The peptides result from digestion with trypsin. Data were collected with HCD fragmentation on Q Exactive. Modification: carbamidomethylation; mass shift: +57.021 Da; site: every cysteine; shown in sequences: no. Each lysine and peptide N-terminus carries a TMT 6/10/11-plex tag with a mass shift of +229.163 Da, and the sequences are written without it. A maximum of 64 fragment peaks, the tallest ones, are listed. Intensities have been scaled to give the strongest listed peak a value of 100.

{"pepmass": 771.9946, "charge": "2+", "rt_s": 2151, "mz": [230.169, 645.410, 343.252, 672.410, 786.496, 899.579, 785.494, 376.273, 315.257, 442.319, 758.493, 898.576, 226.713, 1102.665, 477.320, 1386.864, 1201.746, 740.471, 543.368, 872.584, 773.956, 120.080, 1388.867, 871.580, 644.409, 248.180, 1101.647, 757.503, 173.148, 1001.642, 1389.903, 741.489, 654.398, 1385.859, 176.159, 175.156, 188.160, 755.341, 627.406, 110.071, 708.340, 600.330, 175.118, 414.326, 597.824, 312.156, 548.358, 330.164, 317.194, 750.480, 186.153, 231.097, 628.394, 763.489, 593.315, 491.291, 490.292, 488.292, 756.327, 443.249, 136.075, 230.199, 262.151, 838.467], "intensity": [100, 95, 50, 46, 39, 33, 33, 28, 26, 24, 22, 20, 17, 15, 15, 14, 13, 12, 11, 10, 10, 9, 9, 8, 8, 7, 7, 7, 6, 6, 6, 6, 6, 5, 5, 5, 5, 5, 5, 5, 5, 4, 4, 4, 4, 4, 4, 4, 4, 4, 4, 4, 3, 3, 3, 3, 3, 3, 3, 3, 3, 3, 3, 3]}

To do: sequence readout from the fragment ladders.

Neutral mass 1541.975 Da (precursor m/z 771.9946, 2+).

Take water plus a proton (19.018) as the start and read the y series from the C-terminus:
y1 376.273: +357.255 = K(+229.16)
y2 477.320: +101.047 = T
y3 548.358: +71.038 = A
y4 645.410: +97.052 = P
y5 758.493: +113.083 = L/I
y6 871.580: +113.087 = L/I
Difference between MH+ and the last y ion: 671.40 = an unresolved gap

b series, read from the N-terminus, starting from a proton (1.007):
b1 343.252: +342.245 = L/I with the terminal +229.16
b2 442.319: +99.067 = V
b3 543.368: +101.049 = T
b4 672.410: +129.042 = E
b5 785.494: +113.084 = L/I
b6 898.576: +113.082 = L/I

Match = IVTEILPATK, mass (calc.) = 1541.980 Da. Caveat: nothing in these steps tells L from I.

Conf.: firm
Marked peaks: 230.169 tag ion; 231.097 TE internal; 312.156 VTE-H2O internal; 315.257 a1; 330.164 VTE internal; 343.252 b1; 376.273 y1; 414.326 a2; 442.319 b2; 443.249 VTEI internal; 477.320 y2; 543.368 b3; 548.358 y3; 627.406 y4-H2O; 644.409 a4; 645.410 y4; 654.398 b4-H2O; 672.410 b4; 757.503 a5; 758.493 y5; 785.494 b5; 871.580 y6; 898.576 b6